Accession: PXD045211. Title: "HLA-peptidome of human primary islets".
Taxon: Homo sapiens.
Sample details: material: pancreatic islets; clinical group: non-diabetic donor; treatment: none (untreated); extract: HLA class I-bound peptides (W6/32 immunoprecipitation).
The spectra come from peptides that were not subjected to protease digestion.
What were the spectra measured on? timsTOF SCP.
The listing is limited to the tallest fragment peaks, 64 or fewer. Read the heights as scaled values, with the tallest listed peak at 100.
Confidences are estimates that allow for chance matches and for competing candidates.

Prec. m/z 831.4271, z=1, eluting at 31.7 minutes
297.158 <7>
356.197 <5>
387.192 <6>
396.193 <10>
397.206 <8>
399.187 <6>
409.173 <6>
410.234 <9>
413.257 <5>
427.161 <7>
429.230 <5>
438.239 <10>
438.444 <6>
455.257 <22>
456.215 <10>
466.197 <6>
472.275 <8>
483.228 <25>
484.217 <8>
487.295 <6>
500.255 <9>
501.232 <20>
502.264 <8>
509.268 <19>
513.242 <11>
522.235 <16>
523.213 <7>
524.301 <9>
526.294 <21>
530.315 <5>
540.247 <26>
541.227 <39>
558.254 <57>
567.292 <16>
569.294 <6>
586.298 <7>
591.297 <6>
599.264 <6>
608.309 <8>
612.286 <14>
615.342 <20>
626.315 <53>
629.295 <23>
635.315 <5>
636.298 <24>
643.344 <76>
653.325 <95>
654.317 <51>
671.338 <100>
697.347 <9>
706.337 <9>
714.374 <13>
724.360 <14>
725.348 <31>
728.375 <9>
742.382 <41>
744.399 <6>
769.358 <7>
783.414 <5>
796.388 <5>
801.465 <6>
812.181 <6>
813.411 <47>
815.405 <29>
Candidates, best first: {"SELGNGIAA": "confident"}
Elemental formula: C34H58N10O14
Mass error: +7.7 ppm
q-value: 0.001
Source protein: ADP-ribosylhydrolase ARH3 (ADPRS, Q9NX46)
Organism: Homo sapiens
Residues the ladder does not order: none
Fragment assignments:
297.158 <7> <none>
356.197 <5> <internal NGIA>
387.192 <6> <b4+>
396.193 <10> <none>
397.206 <8> <none>
399.187 <6> <none>
409.173 <6> <none>
410.234 <9> <none>
413.257 <5> <none>
427.161 <7> <none>
429.230 <5> <none>
438.239 <10> <none>
438.444 <6> <none>
455.257 <22> <none>
456.215 <10> <none>
466.197 <6> <none>
472.275 <8> <none>
483.228 <25> <b5-H2O+>
484.217 <8> <b5-NH3+>
487.295 <6> <none>
500.255 <9> <none>
501.232 <20> <b5+>
502.264 <8> <y6+>
509.268 <19> <none>
513.242 <11> <none>
522.235 <16> <none>
523.213 <7> <none>
524.301 <9> <none>
526.294 <21> <none>
530.315 <5> <none>
540.247 <26> <b6-H2O+>
541.227 <39> <b6-NH3+>
558.254 <57> <b6+>
567.292 <16> <none>
569.294 <6> <none>
586.298 <7> <none>
591.297 <6> <none>
599.264 <6> <none>
608.309 <8> <none>
612.286 <14> <none>
615.342 <20> <y7+>
626.315 <53> <none>
629.295 <23> <none>
635.315 <5> <none>
636.298 <24> <none>
643.344 <76> <a7+>
653.325 <95> <b7-H2O+>
654.317 <51> <b7-NH3+>
671.338 <100> <b7+>
697.347 <9> <none>
706.337 <9> <none>
714.374 <13> <a8+>
724.360 <14> <b8-H2O+>
725.348 <31> <b8-NH3+>
728.375 <9> <none>
742.382 <41> <b8+>
744.399 <6> <y8+>
769.358 <7> <none>
783.414 <5> <none>
796.388 <5> <none>
801.465 <6> <none>
812.181 <6> <none>
813.411 <47> <precursor-H2O+>
815.405 <29> <none>